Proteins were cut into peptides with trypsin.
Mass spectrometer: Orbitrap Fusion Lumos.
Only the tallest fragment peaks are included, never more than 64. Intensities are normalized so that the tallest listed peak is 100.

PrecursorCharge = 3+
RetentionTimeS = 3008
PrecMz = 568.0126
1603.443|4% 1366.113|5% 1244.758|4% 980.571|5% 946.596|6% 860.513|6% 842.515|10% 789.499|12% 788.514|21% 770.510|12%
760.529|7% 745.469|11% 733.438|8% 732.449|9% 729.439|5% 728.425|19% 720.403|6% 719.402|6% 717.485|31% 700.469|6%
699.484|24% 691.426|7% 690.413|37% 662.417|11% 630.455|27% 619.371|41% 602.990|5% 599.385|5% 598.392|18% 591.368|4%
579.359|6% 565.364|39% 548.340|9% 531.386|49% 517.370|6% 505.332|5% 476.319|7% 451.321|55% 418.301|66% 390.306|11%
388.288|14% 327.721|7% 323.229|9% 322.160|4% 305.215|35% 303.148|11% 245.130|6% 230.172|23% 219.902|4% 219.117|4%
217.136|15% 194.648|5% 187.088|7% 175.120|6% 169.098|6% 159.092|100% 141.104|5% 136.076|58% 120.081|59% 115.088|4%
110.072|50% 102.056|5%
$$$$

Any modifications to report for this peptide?
Yes; a TMTpro tag on the N-terminus and a TMTpro tag on K9.

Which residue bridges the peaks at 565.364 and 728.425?
The interval measures 163.061 and matches tyrosine (Y), residue mass 163.063.

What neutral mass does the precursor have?
Mass (neutral) 1701.016 Da, computed as (m/z − 1.00728) × 3.

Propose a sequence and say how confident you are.
(tmtpro)-LIVSAWYNK(tmtpro) (0.99)

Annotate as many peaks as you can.
136.076 → imm(Y)
159.092 → imm(W)
305.215 → tag ion
390.306 → a1
418.301 → b1
451.321 → y1
531.386 → b2
548.340 → y2-NH3
565.364 → y2
630.455 → b3
699.484 → b4-H2O
717.485 → b4
728.425 → y3
760.529 → a5
770.510 → b5-H2O
788.514 → b5

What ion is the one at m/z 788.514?
The peak at m/z 788.514 is b5: the first 5 residues (LIVSA), charge 1+.